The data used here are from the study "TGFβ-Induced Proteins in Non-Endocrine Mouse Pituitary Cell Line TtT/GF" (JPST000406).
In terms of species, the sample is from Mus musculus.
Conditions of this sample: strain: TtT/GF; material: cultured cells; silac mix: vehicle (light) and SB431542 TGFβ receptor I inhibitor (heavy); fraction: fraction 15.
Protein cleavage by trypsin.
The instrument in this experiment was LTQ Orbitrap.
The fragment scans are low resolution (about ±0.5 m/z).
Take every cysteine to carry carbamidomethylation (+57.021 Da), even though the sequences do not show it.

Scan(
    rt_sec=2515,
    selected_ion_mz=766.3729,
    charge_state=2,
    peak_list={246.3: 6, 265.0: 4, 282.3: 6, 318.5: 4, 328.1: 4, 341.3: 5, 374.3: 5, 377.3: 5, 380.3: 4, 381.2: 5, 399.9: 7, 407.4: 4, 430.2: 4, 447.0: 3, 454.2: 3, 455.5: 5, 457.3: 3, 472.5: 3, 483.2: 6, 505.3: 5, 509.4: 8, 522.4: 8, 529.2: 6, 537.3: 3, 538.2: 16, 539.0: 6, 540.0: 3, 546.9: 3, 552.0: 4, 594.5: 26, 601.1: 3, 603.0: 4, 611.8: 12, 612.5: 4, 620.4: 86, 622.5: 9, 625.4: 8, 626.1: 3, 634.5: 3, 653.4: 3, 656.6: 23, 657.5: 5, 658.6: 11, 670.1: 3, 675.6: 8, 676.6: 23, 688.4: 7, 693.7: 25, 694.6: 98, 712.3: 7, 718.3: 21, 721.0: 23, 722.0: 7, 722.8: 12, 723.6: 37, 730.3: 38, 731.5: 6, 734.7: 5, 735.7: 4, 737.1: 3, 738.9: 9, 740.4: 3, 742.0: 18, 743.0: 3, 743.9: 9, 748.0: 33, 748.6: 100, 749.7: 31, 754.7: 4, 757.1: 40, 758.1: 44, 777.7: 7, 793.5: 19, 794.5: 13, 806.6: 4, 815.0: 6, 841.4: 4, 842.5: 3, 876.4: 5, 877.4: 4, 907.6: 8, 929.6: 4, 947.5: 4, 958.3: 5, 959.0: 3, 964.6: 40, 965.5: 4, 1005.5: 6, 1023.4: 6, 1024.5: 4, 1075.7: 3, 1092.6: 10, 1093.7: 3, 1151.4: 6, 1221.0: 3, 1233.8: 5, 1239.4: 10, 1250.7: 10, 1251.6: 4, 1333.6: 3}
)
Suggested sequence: YEFQGNHFQVTR[+6.0201]
Conf.: very high
Mods: a heavy SILAC label on R12
Chemical formula: C63[13C]6H96N20O20
Matched intensity: 26%
Bonds covered: 8 of 11
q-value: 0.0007
Observed mass: 1530.731 Da
Order not shown by the fragments: Y1-E2, Q9-V10, T11-R12
Labelled peaks:
282.3,y(2)
509.4,y(4)
546.9,y(9)++
620.4,y(10)++
625.4,b(5)
656.6,y(5)
657.5,y(5) M+1
757.1,parent-H2O++
793.5,y(6)
876.4,b(7)
907.6,y(7)
947.5,y(8)-NH3
964.6,y(8)
965.5,y(8) M+1
1005.5,b(8)-H2O
1023.4,b(8)
1024.5,b(8) M+1
1092.6,y(9)
1093.7,y(9) M+1
1250.7,b(10)
1251.6,b(10) M+1
1333.6,b(11)-H2O